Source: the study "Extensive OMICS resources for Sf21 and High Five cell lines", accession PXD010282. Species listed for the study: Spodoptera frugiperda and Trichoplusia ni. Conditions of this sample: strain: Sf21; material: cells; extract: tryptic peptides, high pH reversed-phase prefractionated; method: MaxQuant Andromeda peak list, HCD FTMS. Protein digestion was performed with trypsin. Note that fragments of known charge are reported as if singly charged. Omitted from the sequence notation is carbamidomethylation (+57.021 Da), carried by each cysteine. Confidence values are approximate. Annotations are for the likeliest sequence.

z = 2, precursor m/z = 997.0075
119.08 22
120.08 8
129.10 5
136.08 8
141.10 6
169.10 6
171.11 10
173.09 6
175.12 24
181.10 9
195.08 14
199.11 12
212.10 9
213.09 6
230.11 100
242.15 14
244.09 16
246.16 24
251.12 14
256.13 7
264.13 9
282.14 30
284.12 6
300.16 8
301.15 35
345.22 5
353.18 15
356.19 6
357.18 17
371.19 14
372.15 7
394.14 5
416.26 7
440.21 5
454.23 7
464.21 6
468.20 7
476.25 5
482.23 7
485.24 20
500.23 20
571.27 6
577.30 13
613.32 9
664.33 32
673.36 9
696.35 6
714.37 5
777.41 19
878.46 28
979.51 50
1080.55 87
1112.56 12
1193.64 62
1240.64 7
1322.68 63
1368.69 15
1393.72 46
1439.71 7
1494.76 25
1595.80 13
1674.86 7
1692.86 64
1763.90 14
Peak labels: b2 230.11; y10 1080.55; y16 1692.86; y12 1322.68; y11 1193.64; y9 979.51; y13 1393.72; b3 301.15; y6 664.33; PTT-H2O internal 282.14; y8 878.46; y14 1494.76; y1 175.12; y2 246.16; PTTAE internal 500.23; y7 777.41; APTT internal 371.19; y17 1763.90; y15 1595.80; y5 577.30; PT internal 199.11; PT-CO internal 171.11; PTTAEL internal 613.32; PT-H2O internal 181.10; b2-H2O 212.10; PTT internal 300.16; y16-H2O 1674.86; b5-NH3 482.23; AP internal 169.10; b3-NH3 284.12; TA internal 173.09; b2-NH3 213.09; AP-CO internal 141.10; y4 476.25
Candidate peptides:
- TQAPTTAELTTTLSTTEAR, probability 99%
Mods: none; Formula: C82H141N23O34; Theoretical neutral mass: 1992.0011 Da; Mass error: -0.3 ppm; Matched intensity: 75%; Cleavages seen: 16 of 18; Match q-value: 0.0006; Observed mass: 1992.000 Da